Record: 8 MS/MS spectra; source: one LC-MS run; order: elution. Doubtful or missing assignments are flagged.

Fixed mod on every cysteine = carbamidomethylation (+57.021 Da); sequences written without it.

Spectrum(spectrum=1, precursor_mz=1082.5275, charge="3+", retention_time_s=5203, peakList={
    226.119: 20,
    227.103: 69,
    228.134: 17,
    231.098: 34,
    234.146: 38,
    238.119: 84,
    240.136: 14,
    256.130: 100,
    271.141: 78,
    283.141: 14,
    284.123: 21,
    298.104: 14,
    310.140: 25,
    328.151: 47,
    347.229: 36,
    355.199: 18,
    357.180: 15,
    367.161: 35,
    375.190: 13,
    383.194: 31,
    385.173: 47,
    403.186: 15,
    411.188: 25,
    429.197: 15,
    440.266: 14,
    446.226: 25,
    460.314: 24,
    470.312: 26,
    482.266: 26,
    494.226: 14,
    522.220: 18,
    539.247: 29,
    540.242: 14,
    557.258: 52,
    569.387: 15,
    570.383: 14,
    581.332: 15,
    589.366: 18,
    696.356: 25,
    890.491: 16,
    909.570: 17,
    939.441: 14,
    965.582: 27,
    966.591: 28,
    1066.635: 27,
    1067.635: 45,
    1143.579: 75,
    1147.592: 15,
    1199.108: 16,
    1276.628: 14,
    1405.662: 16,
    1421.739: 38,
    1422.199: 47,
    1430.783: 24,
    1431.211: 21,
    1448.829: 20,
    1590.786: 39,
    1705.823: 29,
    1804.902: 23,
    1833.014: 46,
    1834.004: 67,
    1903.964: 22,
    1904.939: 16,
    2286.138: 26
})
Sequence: ATTEPETTQPEGVVVN(deam)GKEEEQTAEEILSK isolated at M+1
Reliability: 0.90
Peak assignments: b3-18 256.130 | y21^2 1143.579 | PETTQ internal 557.258 | TEP internal 328.151 | b4-18 385.173 | y14 1590.786 | y2 234.146 | y3 347.229 | PEGV internal 383.194 | y15 1705.823 | y21 2286.138 | PEGVV internal 482.266 | TEP-18 internal 310.140 | y4 460.314 | y16 1804.902 | y17 1903.964 | y5 589.366 | y12 1405.662 | y8 890.491 | y22-17^2 1199.108 | PEGVVV internal 581.332 | y10 1147.592 | b4 403.186 | TTEP internal 429.197 | y11 1276.628 | a4 375.190

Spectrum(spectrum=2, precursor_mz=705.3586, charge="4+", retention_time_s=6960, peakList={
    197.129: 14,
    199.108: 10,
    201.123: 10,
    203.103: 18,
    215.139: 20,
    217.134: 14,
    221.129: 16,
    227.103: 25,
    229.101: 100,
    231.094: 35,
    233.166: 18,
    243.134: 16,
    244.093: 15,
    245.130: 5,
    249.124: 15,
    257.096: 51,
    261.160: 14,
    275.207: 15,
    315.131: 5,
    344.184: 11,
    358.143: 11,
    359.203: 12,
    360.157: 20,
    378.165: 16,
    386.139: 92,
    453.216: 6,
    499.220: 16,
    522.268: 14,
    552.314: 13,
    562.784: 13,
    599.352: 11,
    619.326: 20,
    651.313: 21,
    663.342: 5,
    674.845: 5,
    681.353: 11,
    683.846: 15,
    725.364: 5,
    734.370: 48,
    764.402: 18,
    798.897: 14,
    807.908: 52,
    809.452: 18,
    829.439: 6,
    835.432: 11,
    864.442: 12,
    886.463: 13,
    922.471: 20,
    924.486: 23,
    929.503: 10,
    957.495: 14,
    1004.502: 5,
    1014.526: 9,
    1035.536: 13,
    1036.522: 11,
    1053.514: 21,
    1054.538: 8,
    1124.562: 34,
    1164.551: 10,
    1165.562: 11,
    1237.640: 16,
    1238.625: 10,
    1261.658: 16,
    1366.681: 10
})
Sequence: RLSLETEGAGEGAAAAAPELSALEEAFR isolated at M+2
Reliability: 0.90
Peak assignments: b16-17^2 734.370 | y5 651.313 | y8 922.471 | y6 764.402 | y11 1261.658 | b9 957.495 | y4 522.268 | y9 1035.536 | b8 886.463 | b5 599.352 | y7 835.432 | y24-17^2 1165.562 | a9 929.503 | b10 1014.526 | b7 829.439 | y8-17^2 453.216

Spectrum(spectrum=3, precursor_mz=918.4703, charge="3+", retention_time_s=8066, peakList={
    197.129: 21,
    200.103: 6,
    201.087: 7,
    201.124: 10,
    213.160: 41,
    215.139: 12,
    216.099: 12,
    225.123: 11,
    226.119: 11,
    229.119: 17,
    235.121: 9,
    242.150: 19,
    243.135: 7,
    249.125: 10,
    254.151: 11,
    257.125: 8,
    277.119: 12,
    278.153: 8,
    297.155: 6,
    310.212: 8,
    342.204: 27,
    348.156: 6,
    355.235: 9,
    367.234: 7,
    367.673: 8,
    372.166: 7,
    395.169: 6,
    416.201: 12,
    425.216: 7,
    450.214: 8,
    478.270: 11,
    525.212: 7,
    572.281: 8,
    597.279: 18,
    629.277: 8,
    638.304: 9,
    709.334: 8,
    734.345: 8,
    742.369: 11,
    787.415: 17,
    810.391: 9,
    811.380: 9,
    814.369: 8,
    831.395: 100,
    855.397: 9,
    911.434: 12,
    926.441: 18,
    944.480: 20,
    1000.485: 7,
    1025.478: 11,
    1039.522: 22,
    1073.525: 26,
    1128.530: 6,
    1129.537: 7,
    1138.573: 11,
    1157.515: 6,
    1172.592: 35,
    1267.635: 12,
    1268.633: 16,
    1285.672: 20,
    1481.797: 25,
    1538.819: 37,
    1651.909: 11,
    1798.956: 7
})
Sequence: unidentified

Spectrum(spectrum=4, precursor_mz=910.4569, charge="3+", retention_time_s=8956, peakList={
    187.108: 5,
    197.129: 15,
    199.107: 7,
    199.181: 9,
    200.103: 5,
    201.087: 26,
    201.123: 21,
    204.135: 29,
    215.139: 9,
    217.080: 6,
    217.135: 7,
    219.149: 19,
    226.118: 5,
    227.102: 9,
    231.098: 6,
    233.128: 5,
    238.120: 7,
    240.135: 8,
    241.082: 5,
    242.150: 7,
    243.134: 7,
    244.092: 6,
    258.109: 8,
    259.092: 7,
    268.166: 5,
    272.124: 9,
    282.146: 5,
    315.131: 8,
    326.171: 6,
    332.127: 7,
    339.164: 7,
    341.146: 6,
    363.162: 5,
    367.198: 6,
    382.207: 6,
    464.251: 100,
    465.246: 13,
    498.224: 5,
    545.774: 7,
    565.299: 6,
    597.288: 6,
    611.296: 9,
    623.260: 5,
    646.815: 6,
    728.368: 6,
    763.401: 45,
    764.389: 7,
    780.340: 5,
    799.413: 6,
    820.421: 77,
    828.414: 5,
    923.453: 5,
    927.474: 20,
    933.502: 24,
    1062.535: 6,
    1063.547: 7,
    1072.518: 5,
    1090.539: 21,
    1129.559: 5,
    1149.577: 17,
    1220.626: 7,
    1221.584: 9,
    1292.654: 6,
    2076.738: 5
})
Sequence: VTN(deam)GELLAQYM(ox)AEAASELGPTTPYGK isolated at M+1
Reliability: 0.90
Peak assignments: y4 464.251 | y8 820.421 | y7 763.401 | y2 204.135 | AE internal 201.087 | y9 933.502 | b2 201.123 | b10 1090.539 | b9 927.474 | y11 1149.577 | EL-28 internal 215.139 | AEA internal 272.124 | y12 1220.626 | PT internal 199.107 | EL internal 243.134 | y10 iso1 1063.547 | y10 1062.535 | b8 799.413 | b6-18 597.288 | TN(deam) internal 217.080 | y5 565.299 | y7^2 382.207 | y3 367.198 | AQ internal 200.103 | LGP internal 268.166 | b10-18 1072.518 | y2-17 187.108

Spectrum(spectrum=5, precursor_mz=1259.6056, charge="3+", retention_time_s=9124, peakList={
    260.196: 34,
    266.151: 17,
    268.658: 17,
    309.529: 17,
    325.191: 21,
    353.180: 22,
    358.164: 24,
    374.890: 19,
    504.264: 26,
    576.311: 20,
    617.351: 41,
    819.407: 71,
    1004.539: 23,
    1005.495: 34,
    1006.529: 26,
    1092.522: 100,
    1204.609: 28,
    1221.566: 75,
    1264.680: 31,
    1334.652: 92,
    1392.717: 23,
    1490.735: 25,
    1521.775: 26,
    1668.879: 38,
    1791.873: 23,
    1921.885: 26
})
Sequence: KIENVSHLTELQEFWMNDNLLESWSDLDELK isolated at M+1
Reliability: 0.65
Could also be: KIENVSHLTELQEFWMN(deam)DNLLESWSDLDELK (0.15); KIENVSHLTELQEFWMNDN(deam)LLESWSDLDELK (0.10); other (0.10)
Peak assignments for the leading candidate: y9 1092.522 | y11 1334.652 | y10 1221.566 | y7 819.407 | y5 617.351 | b14 1668.879 | y8 1005.495 | y2 260.196 | b11 1264.680 | b13 1521.775 | y4 504.264 | y16 1921.885 | LDE internal 358.164 | b9-18 1004.539 | b10^2 576.311

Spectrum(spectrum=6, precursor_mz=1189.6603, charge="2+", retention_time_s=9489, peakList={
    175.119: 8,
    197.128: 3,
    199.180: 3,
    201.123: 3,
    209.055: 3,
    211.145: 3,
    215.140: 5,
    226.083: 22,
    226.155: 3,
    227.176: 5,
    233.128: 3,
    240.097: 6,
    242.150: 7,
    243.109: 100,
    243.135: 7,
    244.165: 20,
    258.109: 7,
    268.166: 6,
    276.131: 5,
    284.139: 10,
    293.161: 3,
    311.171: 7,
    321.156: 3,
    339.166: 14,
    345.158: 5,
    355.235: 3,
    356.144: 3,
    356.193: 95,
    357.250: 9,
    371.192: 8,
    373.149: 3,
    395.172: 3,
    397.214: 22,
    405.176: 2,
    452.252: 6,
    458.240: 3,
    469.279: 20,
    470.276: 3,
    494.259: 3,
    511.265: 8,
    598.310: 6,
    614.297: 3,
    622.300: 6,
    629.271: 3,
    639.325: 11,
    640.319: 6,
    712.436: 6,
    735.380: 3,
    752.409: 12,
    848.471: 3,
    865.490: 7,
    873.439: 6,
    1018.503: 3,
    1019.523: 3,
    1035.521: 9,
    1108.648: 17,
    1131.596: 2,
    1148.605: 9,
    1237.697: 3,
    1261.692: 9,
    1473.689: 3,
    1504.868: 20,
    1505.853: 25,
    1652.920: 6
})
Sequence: NQLIEQFPGIEPWLNQILPK isolated at M+1
Reliability: 0.99
Peak assignments: b2 243.109 | b3 356.193 | b2-17 226.083 | y13 1504.868 | y2 244.165 | b4 469.279 | y9 1108.648 | b3-17 339.166 | PWLNQI internal 752.409 | PWLNQ internal 639.325 | PW internal 284.139 | y3 357.250 | PWLN internal 511.265 | IEQ internal 371.192 | EQ internal 258.109 | QL internal 242.150 | IE internal 243.135 | b7 873.439 | EQ-18 internal 240.097 | b4-17 452.252 | y6 712.436 | PGI internal 268.166 | b5 598.310 | IE-28 internal 215.140 | LI internal 227.176 | y10 1237.697 | LP internal 211.145 | LI-28 internal 199.180 | y2-18 226.155 | PGIEP internal 494.259 | QLI internal 355.235 | EQF internal 405.176

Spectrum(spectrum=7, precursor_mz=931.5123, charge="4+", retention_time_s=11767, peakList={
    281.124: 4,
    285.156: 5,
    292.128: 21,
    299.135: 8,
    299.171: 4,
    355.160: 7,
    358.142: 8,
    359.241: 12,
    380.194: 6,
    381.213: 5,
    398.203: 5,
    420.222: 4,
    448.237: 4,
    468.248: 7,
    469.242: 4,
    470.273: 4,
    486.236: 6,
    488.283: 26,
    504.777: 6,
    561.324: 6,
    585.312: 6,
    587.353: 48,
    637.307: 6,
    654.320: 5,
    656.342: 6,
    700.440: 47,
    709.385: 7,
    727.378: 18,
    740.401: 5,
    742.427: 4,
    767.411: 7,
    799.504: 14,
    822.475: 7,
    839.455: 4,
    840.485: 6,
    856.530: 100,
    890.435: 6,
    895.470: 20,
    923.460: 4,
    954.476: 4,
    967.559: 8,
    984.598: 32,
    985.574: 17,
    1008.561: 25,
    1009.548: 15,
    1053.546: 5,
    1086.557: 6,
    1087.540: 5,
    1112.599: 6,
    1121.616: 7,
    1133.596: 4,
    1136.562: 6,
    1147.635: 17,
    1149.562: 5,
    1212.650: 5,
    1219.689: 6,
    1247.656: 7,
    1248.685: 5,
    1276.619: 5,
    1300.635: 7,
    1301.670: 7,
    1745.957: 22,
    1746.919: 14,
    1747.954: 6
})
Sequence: WPQELLQLLGSVSPNSVKPEMVAAYQGVLVELAR isolated at M+1
Reliability: 0.65
Could also be: WPQELLQLLGSVSPN(deam)SVKPEMVAAYQGVLVELAR (0.15); WPQELLQLLGSVSPNSVKPEMVAAYQ(deam)GVLVELAR (0.10)
Peak assignments for the leading candidate: y8 856.530 | y5 587.353 | y6 700.440 | y9 984.598 | y4 488.283 | b8 1008.561 | y16 1745.957 | YQ internal 292.128 | b7 895.470 | y10 1147.635 | y7 799.504 | y3 359.241 | SPN internal 299.135 | y9-17 967.559 | PEM internal 358.142 | b6 767.411 | PQELLQ internal 709.385 | PQEL internal 468.248 | b9 1121.616 | b11-18 1247.656 | PQE internal 355.160 | b5-17 637.307 | KPEM internal 486.236 | b5 654.320 | b11-17 1248.685 | VSPN internal 398.203 | QGV internal 285.156 | SPN-18 internal 281.124 | y4-18 470.273

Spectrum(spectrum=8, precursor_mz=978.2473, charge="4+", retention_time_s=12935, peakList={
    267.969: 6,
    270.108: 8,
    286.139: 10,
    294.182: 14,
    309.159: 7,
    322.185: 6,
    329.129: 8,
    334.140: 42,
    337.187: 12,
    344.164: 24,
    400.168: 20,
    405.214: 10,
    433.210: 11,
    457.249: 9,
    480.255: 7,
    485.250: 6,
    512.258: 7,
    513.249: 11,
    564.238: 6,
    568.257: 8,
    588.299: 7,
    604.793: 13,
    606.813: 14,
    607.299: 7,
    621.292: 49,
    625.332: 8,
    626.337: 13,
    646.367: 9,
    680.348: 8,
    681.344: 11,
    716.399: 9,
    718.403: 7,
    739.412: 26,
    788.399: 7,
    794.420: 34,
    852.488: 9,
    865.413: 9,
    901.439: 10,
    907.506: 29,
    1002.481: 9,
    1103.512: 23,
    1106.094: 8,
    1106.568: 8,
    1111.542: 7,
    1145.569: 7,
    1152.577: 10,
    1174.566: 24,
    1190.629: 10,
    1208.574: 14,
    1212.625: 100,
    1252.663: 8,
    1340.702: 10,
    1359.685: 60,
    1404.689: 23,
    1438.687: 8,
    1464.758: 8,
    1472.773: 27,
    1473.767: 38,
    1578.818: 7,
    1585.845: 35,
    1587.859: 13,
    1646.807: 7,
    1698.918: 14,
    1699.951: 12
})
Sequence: ASEPILSVLMWGVNHTINELSNVPVPVM(ox)LMPDDFK isolated at M+1
Reliability: 0.25
Could also be: ASEPILSVLMWGVNHTINELSN(deam)VPVPVM(ox)LMPDDFK (0.10); ASEPILSVLMWGVNHTIN(deam)ELSNVPVPVM(ox)LMPDDFK (0.10); ASEPILSVLMWGVN(deam)HTINELSNVPVPVM(ox)LMPDDFK (0.10); other (0.45)
Peak assignments for the leading candidate: y5 621.292 | y12 1404.689 | y2 294.182 | y10 1208.574 | y10^2 604.793 | y7^2 433.210 | y12-64 1340.702 | y7 865.413 | b3-18 270.108

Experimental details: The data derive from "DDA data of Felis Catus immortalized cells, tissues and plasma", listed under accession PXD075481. Derived from Felis catus. Experimental condition: material: brain tissue; health: healthy. Cleaved with trypsin. Measured on Q Exactive HF (HCD).